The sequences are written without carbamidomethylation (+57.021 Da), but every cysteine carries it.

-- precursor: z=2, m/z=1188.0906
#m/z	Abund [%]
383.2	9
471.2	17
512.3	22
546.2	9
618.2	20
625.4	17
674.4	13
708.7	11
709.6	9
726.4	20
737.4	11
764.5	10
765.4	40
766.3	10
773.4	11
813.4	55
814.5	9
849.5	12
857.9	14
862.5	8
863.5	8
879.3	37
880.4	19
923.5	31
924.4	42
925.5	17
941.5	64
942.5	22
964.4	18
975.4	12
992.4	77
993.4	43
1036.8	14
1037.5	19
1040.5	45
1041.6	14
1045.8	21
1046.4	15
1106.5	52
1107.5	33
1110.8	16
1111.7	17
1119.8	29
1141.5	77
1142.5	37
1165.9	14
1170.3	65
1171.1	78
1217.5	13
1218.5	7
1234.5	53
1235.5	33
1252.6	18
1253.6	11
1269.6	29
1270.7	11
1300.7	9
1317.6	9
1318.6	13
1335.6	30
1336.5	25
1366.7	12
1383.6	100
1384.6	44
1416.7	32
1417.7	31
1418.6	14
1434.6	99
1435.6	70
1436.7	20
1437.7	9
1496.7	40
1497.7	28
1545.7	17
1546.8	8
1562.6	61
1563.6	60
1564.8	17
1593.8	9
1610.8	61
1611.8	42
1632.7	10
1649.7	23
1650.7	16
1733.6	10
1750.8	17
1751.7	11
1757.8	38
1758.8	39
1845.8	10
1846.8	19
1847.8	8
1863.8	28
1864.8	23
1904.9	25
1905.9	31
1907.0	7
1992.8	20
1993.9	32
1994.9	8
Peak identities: 383.2 [y3 +DIK(+8.01)], 512.3 [y4 +E], 625.4 [y5 +I], 726.4 [y6 +T], 813.4 [y7 +S], 941.5 [y8 +Q], 1040.5 [y9 +V], 1141.5 [y10 +T], 1269.6 [y11 +Q], 1383.6 [y12 +N], 1496.7 [y13 +L], 1610.8 [y14 +N], 1757.8 [y15 +F], 1904.9 [y16 +F], 471.2 [b4], 618.2 [b5 +F], 765.4 [b6 +F], 879.3 [b7 +N], 992.4 [b8 +L], 1106.5 [b9 +N], 1234.5 [b10 +Q], 1335.6 [b11 +T], 1434.6 [b12 +V], 1562.6 [b13 +Q], 1649.7 [b14 +S], 1750.8 [b15 +T], 1863.8 [b16 +I], 1992.8 [b17 +E], 924.4 [y8-NH3], 1252.6 [y11-NH3], 1366.7 [y12-NH3], 1593.8 [y14-NH3], 975.4 [b8-NH3], 1217.5 [b10-NH3], 1317.6 [b11-H2O], 1318.6 [b11-NH3], 1545.7 [b13-NH3], 1632.7 [b14-NH3], 1845.8 [b16-H2O], 1846.8 [b16-NH3], 964.4 [a8], 766.3 [b6 M+1], 814.5 [y7 M+1], 880.4 [b7 M+1], 925.5 [y8-NH3 M+1], 942.5 [y8 M+1], 993.4 [b8 M+1], 1041.6 [y9 M+1], 1107.5 [b9 M+1], 1142.5 [y10 M+1], 1218.5 [b10-NH3 M+1], 1235.5 [b10 M+1], 1253.6 [y11-NH3 M+1], 1270.7 [y11 M+1], 1336.5 [b11 M+1], 1384.6 [y12 M+1], 1435.6 [b12 M+1], 1497.7 [y13 M+1], 1546.8 [b13-NH3 M+1], 1563.6 [b13 M+1], 1611.8 [y14 M+1], 1650.7 [b14 M+1], 1751.7 [b15 M+1], 1758.8 [y15 M+1], 1847.8 [b16-NH3 M+1], 1864.8 [b16 M+1], 1905.9 [y16 M+1]
Top hit: HFGEFFNLNQTVQSTIEDIK(+8.01) 0.99
PTMs: a heavy SILAC label on K20
Precursor error: -0.8 ppm
Intensity explained: 77%
Bond coverage: 14 of 19
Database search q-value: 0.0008
Protein: Interferon-induced GTP-binding protein Mx2 (MX2, P20592)
Observed mass: 2374.167 Da
Residues whose order the peaks leave open: H1-E4, D18-K20

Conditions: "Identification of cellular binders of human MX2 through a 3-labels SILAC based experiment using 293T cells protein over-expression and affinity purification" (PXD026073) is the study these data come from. The sample derives from Homo sapiens. Recorded for this sample: strain: 293T; material: cell lysate; extract: streptavidin affinity purification. The protease here was trypsin. Instrument of acquisition: LTQ Orbitrap Velos. Expect fragment mass errors of up to 0.5 m/z.